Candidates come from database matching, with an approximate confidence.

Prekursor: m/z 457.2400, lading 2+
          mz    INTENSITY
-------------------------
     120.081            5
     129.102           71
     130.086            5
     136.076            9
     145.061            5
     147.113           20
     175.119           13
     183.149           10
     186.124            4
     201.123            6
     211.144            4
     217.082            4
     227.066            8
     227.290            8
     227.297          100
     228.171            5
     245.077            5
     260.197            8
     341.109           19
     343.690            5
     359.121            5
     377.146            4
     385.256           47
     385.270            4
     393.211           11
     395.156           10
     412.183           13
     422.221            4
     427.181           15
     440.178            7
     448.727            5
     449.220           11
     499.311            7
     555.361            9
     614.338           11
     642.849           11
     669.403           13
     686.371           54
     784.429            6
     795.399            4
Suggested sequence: EDNVAPLR (0.99)
Molecular formula: C38H64N12O14
Precursor mass error: -1.1 ppm
Backbone bonds with an ion: 5 of 7
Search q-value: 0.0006
Organism: Homo sapiens
Precursor neutral mass: 912.465 Da
Residues the ladder does not order: V4-A5, P6-L7
Marked peaks: 385.256: y3; 341.109: b3-H2O; 669.403: y6; 175.119: y1; 555.361: y5; 227.066: b2-H2O; 440.178: b4-H2O; 784.429: y7; 448.727: prec-NH3²⁺; 359.121: b3; 245.077: b2; 217.082: a2

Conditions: Sample: Homo sapiens. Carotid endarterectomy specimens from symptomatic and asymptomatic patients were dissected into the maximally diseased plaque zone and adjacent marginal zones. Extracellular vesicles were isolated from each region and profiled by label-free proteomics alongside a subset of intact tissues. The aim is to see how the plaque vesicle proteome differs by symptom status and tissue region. Protein digestion was performed with trypsin. Run on Orbitrap Exploris 480, fragmented with HCD.